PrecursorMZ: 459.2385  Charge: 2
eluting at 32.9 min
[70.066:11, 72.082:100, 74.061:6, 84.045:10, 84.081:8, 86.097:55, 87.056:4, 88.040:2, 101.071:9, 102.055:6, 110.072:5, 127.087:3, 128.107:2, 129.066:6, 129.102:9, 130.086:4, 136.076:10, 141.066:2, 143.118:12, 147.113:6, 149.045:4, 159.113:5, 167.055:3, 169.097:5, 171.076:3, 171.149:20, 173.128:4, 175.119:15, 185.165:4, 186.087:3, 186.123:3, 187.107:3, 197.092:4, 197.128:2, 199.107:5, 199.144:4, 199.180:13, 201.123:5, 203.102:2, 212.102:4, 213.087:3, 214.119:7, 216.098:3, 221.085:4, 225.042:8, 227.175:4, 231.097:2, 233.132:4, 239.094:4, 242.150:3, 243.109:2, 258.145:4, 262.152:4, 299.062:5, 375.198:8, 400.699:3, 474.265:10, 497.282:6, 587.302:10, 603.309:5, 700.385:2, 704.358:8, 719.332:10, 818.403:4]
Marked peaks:
72.08 → immonium V
74.06 → immonium T
84.05 → immonium E-H2O
87.06 → immonium N
102.06 → immonium E
175.12 → y1+
186.12 → a2+
197.09 → b2-NH3+
214.12 → b2+
375.20 → y3+
400.70 → y7-H2O++
474.27 → y4+
603.31 → y5+
704.36 → y6+
818.40 → y7+
First choice: VNTEVAER (confident)
Modified residues: none; Molecular formula: C37H64N12O15; Error: +1.1 ppm; Explained intensity: 38%; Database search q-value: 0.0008; Taxon: Danio rerio

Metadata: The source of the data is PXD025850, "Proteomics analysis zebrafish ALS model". The material is from Danio rerio. Recorded for this sample: material: whole larvae; time: 6 days post fertilization. Protein cleavage by trypsin. Analysis was carried out on Q Exactive.